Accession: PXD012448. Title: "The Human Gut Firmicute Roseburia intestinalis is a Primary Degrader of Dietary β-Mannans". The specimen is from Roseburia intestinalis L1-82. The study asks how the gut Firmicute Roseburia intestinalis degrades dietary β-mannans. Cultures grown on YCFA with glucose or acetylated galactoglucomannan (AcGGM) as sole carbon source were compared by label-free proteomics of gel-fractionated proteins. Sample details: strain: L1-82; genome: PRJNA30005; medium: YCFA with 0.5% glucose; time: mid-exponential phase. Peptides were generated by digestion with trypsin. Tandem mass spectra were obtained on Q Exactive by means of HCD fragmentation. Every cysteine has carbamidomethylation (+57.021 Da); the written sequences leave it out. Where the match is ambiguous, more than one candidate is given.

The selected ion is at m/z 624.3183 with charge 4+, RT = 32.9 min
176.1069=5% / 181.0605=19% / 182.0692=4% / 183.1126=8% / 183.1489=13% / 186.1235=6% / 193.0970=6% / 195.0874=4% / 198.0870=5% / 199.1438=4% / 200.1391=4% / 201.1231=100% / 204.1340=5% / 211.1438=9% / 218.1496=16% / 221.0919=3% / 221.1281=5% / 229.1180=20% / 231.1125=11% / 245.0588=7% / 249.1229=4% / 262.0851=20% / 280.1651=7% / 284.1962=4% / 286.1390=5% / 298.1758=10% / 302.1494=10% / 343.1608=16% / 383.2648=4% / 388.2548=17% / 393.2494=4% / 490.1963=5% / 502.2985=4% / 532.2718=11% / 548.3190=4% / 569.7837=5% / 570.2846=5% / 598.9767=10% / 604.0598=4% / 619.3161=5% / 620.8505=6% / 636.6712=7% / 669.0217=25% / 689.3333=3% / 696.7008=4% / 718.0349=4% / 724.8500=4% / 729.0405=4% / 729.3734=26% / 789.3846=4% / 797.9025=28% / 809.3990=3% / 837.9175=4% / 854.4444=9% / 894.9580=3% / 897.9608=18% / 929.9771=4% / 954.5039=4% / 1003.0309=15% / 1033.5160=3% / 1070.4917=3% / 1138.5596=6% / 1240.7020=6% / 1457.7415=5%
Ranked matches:
#1 DLNM(+15.99)PLSIHGCPIIREEDGLAK: 99%
Modified residues: oxidation on M4
Formula: C106H176N30O35S2
Mass error: +3.4 ppm
Matched intensity: 69%
Protein: Pantothenate synthetase (panC, C7GCJ0)
Protein's organism: Roseburia intestinalis
Residues the ladder does not order: D1-L2, G10-C11, P12-D18, G19-L20, A21-K22
Identified fragments: 183.1489 [int(PL-CO)]; 195.0874 [int(HG)]; 200.1391 [y2-H2O]; 201.1231 [a2]; 211.1438 [int(PL)]; 218.1496 [y2]; 229.1180 [b2]; 262.0851 [int(NM(+15.99))]; 280.1651 [int(PLS-H2O)]; 286.1390 [int(DGL)]; 298.1758 [int(PLS)]; 343.1608 [b3]; 388.2548 [y4]; 490.1963 [b4]; 532.2718 [y14+++]; 548.3190 [int(PLSIH)]; 598.9767 [y16+++]; 620.8505 [y11++]; 636.6712 [y17+++]; 669.0217 [y18+++]; 718.0349 [y19+++]; 729.3734 [y13++]; 797.9025 [y14++]; 854.4444 [y15++]; 897.9608 [y16++]; 954.5039 [y17++]; 1003.0309 [y18++]; 1457.7415 [y13]